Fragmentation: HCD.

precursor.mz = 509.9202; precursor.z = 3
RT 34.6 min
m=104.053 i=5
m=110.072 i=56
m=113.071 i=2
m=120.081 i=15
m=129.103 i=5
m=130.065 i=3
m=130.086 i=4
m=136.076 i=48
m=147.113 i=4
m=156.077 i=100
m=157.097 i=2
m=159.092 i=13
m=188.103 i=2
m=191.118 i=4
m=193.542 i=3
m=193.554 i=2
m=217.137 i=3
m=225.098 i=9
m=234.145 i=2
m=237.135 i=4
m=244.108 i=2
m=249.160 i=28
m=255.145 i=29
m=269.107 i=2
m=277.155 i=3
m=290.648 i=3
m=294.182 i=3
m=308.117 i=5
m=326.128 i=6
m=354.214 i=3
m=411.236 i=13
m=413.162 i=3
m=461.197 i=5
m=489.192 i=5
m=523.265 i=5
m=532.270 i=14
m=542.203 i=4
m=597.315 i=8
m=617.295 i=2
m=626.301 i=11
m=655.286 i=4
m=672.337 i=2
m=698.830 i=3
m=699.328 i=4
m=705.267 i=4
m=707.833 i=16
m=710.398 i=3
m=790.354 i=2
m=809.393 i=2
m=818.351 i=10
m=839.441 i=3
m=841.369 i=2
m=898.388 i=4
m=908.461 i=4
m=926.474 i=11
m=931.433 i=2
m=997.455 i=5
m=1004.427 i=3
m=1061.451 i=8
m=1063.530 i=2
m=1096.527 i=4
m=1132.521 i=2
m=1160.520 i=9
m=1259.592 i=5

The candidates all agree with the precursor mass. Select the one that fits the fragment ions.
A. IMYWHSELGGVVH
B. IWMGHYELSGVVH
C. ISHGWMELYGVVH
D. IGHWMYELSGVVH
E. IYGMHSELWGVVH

E, sequence IYGMHSELWGVVH. Totals of matched b and y ions: 6 for A, 5 for B, 6 for C, 5 for D and 15 for E.

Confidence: very strong
Identified fragments: 104.053 [immonium M]; 110.072 [immonium H]; 129.103 [int(GV-CO)]; 136.076 [immonium Y]; 156.077 [y(1)]; 157.097 [int(GV)]; 159.092 [immonium W]; 225.098 [int(HS)]; 237.135 [y(2)-H2O]; 244.108 [int(WG)]; 249.160 [a(2)]; 255.145 [y(2)]; 269.107 [int(MH)]; 277.155 [b(2)]; 326.128 [int(GMH)]; 354.214 [y(3)]; 411.236 [y(4)]; 413.162 [int(GMHS)]; 489.192 [int(YGMH)]; 523.265 [y(9)-H2O^2+]; 532.270 [y(9)^2+]; 597.315 [y(5)]; 617.295 [y(11)-H2O^2+]; 626.301 [y(11)^2+]; 698.830 [y(12)-H2O^2+]; 699.328 [y(12)-H2O^2+ isotope]; 707.833 [y(12)^2+]; 710.398 [y(6)]; 790.354 [a(7)]; 818.351 [b(7)]; 839.441 [y(7)]; 908.461 [y(8)-H2O]; 926.474 [y(8)]; 931.433 [b(8)]; 1063.530 [y(9)]